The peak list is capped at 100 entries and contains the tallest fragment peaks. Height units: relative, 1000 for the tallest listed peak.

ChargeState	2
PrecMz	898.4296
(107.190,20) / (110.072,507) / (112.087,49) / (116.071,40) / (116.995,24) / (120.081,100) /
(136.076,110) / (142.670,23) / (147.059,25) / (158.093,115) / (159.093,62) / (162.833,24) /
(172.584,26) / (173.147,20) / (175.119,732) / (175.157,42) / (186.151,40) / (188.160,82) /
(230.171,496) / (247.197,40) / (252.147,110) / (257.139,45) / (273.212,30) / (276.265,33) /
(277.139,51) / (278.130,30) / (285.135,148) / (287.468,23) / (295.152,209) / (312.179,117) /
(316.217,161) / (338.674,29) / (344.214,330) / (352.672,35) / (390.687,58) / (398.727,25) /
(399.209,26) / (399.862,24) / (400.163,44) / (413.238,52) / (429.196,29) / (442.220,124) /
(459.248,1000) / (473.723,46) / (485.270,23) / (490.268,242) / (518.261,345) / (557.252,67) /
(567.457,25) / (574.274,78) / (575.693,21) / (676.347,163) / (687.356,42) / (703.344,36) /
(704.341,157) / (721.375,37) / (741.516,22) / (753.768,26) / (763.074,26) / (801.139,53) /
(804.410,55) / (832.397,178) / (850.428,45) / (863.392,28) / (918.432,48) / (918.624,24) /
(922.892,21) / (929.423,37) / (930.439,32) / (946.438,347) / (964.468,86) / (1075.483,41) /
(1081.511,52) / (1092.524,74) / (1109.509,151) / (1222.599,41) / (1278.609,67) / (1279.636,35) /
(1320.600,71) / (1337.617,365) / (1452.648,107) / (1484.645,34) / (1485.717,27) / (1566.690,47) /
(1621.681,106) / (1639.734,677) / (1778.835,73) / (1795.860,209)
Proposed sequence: (tmt)-NC(pam)WQNYLDFHR
Confidence: 0.99
Molecular formula: C78[13C]4H115N22[15N]O21S
Theoretical neutral mass: 1794.8463 Da
Explained intensity: 75%
Bonds covered: 10 of 10
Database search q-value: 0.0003
Source protein: Cytochrome c oxidase subunit 6B1 (Cox6b1, P56391)
Position in protein: 29-39
Protein's organism: Mus musculus
Assignments:
110.07 → imm(H)
112.09 → imm(R-NH3)
120.08 → imm(F)
136.08 → imm(Y)
158.09 → y1-NH3
159.09 → imm(W)
175.12 → y1
230.17 → cleaved tag
257.14 → FH-CO internal
285.14 → FH internal
295.15 → y2-NH3
312.18 → y2
316.22 → a1
344.21 → b1
400.16 → DFH internal
442.22 → y3-NH3
459.25 → y3
490.27 → a2
518.26 → b2
557.25 → y4-NH3
574.27 → y4
676.35 → a3
687.36 → y5
704.34 → b3
804.41 → a4
832.40 → b4
850.43 → y6
929.42 → b5-NH3
946.44 → b5
964.47 → y7
1081.51 → a6
1092.52 → y8
1109.51 → b6
1222.60 → b7
1278.61 → y9
1320.60 → b8-NH3
1337.62 → b8
1452.65 → y10
1795.86 → prec

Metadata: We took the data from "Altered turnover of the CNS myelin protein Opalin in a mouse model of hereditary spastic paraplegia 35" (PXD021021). Organism of origin: Mus musculus. Conditions of this sample: material: brain myelin; mixed conditions: wild type and FA2H knockout at 6, 13 and 17 months. For digestion, trypsin was used. Acquisition was done on LTQ Orbitrap Velos. Charge deconvolution was applied to those fragments whose charge was readable.